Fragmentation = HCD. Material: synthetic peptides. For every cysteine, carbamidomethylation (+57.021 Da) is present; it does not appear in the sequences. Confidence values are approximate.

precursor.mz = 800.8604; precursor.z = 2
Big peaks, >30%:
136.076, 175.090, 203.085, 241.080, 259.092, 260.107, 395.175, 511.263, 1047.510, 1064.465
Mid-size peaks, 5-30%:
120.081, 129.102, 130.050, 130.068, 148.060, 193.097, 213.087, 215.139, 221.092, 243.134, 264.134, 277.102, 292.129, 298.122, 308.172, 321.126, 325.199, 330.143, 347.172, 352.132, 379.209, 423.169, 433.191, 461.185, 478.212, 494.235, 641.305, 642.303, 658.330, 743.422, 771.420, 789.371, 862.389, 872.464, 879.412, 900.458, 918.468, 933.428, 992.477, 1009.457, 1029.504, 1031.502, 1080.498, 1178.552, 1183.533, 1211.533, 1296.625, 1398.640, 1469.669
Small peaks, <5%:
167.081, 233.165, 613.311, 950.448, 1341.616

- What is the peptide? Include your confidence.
  MAGYMPARADFIEE
Estimated probability: 99%

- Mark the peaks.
  120.081 = immonium F | 130.050 = y1-H2O | 136.076 = immonium Y | 148.060 = y1 | 175.090 = a2 | 193.097 = internal GY-CO | 203.085 = b2 | 215.139 = internal IE-CO | 221.092 = internal GY | 243.134 = internal IE | 259.092 = y2-H2O | 260.107 = b3 | 277.102 = y2 | 292.129 = internal AGY | 325.199 = internal PAR | 352.132 = internal GYM | 395.175 = a4 | 423.169 = b4 | 511.263 = internal PARAD | 658.330 = internal PARADF | 862.389 = y7-NH3 | 879.412 = y7 | 933.428 = y8-NH3 | 1029.504 = y9-H2O | 1047.510 = y9 | 1064.465 = b10 | 1178.552 = y10 | 1183.533 = a11 | 1211.533 = b11 | 1341.616 = y11 | 1398.640 = y12 | 1469.669 = y13

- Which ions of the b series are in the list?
  b2, b3, b4, b10 and b11.

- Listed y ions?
  y1, y2, y7, y9, y10, y11, y12 and y13.

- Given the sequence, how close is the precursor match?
  The error is +0.1 ppm, given a calculated m/z of 800.8604.